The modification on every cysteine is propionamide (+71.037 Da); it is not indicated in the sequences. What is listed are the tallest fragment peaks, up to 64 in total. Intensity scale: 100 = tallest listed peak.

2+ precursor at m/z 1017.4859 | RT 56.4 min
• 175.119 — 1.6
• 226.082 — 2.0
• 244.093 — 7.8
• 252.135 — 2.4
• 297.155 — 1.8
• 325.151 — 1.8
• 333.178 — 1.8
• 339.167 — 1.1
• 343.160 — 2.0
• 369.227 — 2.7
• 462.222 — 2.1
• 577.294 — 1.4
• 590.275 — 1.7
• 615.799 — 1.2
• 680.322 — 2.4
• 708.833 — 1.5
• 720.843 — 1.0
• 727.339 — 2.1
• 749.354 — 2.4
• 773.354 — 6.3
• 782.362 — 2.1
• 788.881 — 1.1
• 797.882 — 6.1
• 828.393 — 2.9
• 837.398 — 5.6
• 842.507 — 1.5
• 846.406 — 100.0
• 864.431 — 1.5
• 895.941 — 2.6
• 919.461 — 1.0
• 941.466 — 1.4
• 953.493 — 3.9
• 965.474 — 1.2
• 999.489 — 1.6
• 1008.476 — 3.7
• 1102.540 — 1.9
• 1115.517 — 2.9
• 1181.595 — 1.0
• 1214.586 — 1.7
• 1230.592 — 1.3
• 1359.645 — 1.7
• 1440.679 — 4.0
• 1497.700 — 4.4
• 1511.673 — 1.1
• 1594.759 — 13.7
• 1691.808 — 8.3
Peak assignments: 333.178 -> y3, 462.222 -> y4, 590.275 -> y5, 727.339 -> y6, 828.393 -> y7, 941.466 -> y8, 1115.517 -> y9, 1214.586 -> y10, 1440.679 -> y12, 720.843 -> y12++, 1497.700 -> y13, 749.354 -> y13++, 1594.759 -> y14, 797.882 -> y14++, 1691.808 -> y15, 846.406 -> y15++, 895.941 -> y16++, 244.093 -> b2, 343.160 -> b3, 919.461 -> b9, 788.881 -> y14-H2O++, 837.398 -> y15-H2O++, 226.082 -> b2-H2O, 325.151 -> b3-H2O, 1008.476 -> p-H2O++, 252.135 -> int(PPG)
Sequence: ENVPPGPEVCITHQEGEK
Probability: 0.99
Also possible: none found
Chemical formula: C86H136N24O31S | Precursor error: +2.4 ppm | Bonds covered: 13 of 17 | Protein: LIM domain and actin-binding protein 1 (LIMA1, Q9UHB6) | Taxon: Homo sapiens | Precursor neutral mass: 2032.957 Da

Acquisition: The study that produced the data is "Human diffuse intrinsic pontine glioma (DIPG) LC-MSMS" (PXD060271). Sample organism: Homo sapiens. The proteins were cleaved with trypsin. The peptide ions were fragmented by HCD; the mass spectrometer was Q Exactive HF.